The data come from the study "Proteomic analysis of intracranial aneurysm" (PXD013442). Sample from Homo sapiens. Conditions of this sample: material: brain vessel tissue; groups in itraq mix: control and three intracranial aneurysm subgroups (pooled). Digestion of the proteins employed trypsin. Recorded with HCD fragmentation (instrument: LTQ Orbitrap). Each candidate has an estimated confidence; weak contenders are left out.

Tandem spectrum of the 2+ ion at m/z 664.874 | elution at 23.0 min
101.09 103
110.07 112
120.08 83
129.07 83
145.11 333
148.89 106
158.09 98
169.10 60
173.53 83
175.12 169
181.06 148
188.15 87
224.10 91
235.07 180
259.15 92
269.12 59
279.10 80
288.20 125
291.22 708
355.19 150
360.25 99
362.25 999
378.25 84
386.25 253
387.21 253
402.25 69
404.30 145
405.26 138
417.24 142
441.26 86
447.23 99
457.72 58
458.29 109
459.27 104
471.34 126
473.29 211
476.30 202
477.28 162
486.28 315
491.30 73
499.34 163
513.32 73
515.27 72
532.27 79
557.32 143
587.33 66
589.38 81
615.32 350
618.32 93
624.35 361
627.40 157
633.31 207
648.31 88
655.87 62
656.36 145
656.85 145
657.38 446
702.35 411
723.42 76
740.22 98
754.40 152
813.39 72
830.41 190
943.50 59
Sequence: (+144.10)-LQIQSPAGQSR
Estimated confidence: confident, 99%
PTMs: an iTRAQ 4-plex tag on the N-terminus; Formula: C53[13C]3H97N18[15N]O18; Share of listed intensity explained: 26%; Cleavages seen: 6 of 10; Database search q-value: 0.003; Source protein: Cathepsin G (CTSG, P08311); Location: 38-48; Species: Homo sapiens; Termini: one end was not made by the enzyme; Stretches of unproven order: L1-Q2, P6-A7, G8-S10
What each peak is:
702.35	y7
615.32	y6
145.11	intact tag
386.25	b2
830.41	y8
175.12	y1
499.34	b3
627.40	b4
656.36	prec-NH3²⁺
471.34	a3
447.23	y4
158.09	y1-NH3
813.39	y8-NH3
655.87	prec-H2O²⁺
943.50	y9